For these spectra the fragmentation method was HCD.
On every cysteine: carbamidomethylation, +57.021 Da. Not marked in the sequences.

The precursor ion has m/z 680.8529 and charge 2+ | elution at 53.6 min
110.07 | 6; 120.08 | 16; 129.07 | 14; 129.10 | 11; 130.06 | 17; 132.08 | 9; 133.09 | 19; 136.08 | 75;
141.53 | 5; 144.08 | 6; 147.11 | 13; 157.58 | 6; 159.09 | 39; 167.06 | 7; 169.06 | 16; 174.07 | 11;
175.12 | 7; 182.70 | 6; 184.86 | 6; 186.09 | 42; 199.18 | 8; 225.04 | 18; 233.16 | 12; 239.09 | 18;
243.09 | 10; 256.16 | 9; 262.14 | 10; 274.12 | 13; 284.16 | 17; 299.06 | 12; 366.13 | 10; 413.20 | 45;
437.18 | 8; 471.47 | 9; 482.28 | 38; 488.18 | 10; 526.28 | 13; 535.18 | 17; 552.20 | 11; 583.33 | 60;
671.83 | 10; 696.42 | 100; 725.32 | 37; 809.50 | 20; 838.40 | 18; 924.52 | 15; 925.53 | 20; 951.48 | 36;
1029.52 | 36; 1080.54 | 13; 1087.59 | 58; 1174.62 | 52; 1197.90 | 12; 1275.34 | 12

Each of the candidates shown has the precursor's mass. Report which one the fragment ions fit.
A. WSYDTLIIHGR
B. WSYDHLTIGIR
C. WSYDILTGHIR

The answer is WSYDILTGHIR, option C. Match counts for b and y ions: 9 for A, 8 for B and 11 for C.

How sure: 99%
Fragment annotation: 696.42 [y6], 136.08 [Y immonium], 583.33 [y5], 1087.59 [y9], 1174.62 [y10], 159.09 [W immonium], 482.28 [y4], 809.50 [y7], 924.52 [y8], 274.12 [b2], 552.20 [b4], 366.13 [SYD internal], 437.18 [b3], 175.12 [y1], 110.07 [H immonium]